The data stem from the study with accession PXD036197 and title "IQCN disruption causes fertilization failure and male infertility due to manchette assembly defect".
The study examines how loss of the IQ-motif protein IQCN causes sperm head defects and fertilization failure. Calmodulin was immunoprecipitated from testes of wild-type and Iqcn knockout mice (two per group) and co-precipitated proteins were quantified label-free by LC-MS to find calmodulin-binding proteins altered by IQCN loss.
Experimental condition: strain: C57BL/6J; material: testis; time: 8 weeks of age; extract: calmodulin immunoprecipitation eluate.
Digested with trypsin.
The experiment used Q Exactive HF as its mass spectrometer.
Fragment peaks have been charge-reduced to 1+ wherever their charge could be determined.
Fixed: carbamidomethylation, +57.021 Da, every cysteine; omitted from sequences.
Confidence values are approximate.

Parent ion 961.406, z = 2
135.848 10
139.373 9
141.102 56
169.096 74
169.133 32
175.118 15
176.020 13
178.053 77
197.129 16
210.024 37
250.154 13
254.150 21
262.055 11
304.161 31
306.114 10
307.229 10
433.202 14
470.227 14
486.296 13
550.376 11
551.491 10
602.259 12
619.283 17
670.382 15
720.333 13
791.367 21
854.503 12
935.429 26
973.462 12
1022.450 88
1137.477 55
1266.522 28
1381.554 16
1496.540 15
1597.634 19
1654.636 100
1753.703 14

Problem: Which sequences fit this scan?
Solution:
* APVGTDDEDSGSATWEER | 99%

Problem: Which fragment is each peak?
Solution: [(141.102, "a2"), (169.096, "b2"), (169.133, "int PV-28"), (175.118, "y1"), (197.129, "int PV"), (250.154, "b3-18"), (254.150, "int PVG"), (304.161, "y2"), (433.202, "y3"), (470.227, "int PVGTD"), (602.259, "y4-17"), (619.283, "y4"), (720.333, "y5"), (791.367, "y6"), (935.429, "y8"), (1022.450, "y9"), (1137.477, "y10"), (1266.522, "y11"), (1381.554, "y12"), (1597.634, "y14"), (1654.636, "y15"), (1753.703, "y16")]

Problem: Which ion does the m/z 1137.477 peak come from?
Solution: The ion y10 accounts for m/z 1137.477: the last 10 residues (DSGSATWEER), charge 1+.

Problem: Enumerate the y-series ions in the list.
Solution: y1, y2, y3, y4, y5, y6, y8, y9, y10, y11, y12, y14, y15 and y16.

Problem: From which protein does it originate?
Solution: Tudor domain-containing protein 6 (Tdrd6, P61407), residues 288 to 305.

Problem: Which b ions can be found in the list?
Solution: b2.